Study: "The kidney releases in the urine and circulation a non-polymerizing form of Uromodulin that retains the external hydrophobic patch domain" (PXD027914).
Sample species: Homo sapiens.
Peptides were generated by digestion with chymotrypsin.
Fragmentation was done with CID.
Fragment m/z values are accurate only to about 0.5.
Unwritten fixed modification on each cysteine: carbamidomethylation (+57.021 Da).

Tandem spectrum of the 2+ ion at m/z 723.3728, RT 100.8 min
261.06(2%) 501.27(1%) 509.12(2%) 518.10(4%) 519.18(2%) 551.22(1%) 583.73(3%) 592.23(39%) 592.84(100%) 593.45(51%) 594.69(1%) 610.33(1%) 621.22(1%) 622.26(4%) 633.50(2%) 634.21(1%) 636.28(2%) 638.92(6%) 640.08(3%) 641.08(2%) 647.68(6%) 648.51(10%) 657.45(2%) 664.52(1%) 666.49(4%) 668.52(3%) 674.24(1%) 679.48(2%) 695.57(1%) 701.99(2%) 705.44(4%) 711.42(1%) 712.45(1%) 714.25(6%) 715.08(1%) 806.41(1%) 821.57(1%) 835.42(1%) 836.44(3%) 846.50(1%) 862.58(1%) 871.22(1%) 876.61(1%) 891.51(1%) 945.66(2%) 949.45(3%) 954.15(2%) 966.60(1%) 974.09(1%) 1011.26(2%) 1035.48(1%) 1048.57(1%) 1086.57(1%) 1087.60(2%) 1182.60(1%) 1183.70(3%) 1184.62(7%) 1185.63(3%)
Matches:
- PDGQVITIGNERF (0.75)
- NFHKLENKSSIE (0.05)
Different peptides fit this precursor.
Precursor neutral mass: 1444.731 Da
Identified fragments, taking the likeliest candidate: 592.23 [b6-H2O], 622.26 [y5], 714.25 [parent-H2O++], 836.44 [y7], 949.45 [y8]